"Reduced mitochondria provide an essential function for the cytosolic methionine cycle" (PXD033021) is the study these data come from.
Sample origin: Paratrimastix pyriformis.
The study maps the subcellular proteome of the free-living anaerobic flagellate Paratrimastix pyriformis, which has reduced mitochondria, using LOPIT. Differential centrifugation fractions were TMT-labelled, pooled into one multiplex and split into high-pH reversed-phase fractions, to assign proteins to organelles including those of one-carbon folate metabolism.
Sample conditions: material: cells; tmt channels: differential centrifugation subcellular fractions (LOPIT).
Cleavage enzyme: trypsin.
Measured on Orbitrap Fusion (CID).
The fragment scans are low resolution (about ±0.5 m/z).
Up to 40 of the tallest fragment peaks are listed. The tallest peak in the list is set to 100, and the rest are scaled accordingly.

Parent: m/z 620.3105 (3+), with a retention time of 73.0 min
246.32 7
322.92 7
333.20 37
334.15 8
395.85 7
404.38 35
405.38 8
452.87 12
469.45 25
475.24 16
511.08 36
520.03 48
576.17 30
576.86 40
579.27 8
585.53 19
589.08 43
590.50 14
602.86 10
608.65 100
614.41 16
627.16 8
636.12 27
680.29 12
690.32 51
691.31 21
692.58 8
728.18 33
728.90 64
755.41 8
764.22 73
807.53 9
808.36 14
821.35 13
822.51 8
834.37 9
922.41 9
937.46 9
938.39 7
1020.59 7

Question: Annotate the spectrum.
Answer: y2 = 246.32; y3 = 333.20; y4 = 404.38; y4 M+1 = 405.38; y9-18^2 = 452.87; b6^2 = 469.45; y5 = 475.24; b7^2 = 520.03; b8-18^2 = 576.17; b3 = 579.27; b8^2 = 585.53; y6 = 589.08; y11^2 = 590.50; prec-18^3 = 614.41; b9^2 = 636.12; b4 = 680.29; y7 = 690.32; b11^2 = 728.18; b12^2 = 764.22; b13^2 = 807.53; b5 = 808.36; y8 = 821.35; y8 M+1 = 822.51; b14-18^2 or b14-17^2 = 834.37; y9 = 922.41; b6 = 937.46; b6 M+1 = 938.39; b7-18 = 1020.59

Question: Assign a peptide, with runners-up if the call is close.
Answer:
* (tmt)-TFTTQETMTNAASAR, probability 99%

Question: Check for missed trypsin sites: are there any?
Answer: Zero missed sites.

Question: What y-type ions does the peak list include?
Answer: y2, y3, y4, y5, y6, y7, y8, y9 and y11.

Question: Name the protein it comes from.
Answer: Glucose-6-phosphate isomerase (GPI, A0SNW8), residues 203 to 217.

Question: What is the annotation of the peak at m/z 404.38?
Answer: m/z 404.38 is assigned as y4, that is, the last 4 residues (ASAR), charge 1+.